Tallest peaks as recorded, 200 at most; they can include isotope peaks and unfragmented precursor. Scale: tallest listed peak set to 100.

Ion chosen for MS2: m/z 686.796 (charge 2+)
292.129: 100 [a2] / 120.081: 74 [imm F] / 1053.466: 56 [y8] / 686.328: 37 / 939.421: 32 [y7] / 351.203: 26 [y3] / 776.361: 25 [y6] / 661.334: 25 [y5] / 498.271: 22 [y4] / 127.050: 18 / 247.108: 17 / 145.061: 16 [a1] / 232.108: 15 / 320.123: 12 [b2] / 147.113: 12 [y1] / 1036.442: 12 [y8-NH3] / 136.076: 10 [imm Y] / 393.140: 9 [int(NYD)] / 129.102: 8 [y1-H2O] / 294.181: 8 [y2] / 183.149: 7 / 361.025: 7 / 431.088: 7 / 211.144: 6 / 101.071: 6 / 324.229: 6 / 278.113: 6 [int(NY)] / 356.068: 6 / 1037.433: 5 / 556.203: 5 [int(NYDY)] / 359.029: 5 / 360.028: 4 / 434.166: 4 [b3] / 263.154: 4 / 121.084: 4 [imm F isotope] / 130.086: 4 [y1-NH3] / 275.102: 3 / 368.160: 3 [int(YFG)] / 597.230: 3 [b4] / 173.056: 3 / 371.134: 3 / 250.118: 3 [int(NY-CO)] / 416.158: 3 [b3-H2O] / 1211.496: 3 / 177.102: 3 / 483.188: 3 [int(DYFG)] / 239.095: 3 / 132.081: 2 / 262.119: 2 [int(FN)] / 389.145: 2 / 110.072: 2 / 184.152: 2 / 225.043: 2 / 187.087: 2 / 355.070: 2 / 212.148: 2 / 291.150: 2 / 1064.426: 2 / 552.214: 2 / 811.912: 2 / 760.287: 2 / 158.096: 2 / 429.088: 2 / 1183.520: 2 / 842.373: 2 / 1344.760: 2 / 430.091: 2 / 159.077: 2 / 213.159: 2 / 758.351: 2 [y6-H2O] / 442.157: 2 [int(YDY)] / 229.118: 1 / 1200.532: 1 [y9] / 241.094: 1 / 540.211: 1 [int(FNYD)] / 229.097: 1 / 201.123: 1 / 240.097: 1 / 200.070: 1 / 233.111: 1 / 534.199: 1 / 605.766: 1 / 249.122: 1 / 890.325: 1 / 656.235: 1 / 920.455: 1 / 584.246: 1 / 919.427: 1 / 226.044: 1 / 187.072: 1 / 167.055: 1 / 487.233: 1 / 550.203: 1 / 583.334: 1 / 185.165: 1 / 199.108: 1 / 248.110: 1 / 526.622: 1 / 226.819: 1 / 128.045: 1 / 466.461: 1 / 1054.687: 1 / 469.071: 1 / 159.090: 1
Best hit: D[Carbamidomethyl]FNYDYFGFK 55%; or [Carbamidomethyl]-DFNYDYFGFK 35%
The site of the modification is ambiguous.
Neutral mass: 1371.577 Da

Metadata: Taxonomy: Flavobacterium johnsoniae. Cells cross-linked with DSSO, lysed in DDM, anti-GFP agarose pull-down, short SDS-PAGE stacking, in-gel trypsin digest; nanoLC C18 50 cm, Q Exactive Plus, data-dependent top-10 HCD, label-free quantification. The sample: strain: CJ1827 (streptomycin-resistant derivative of ATCC 17061); material: cell lysate; medium: Casitone Yeast Extract (CYE); extract: anti-GFP co-immunoprecipitation after DSSO cross-linking. Protease used: trypsin. The data come from Q Exactive Plus. Fragments with a clear isotope pattern were recalculated as singly charged ions.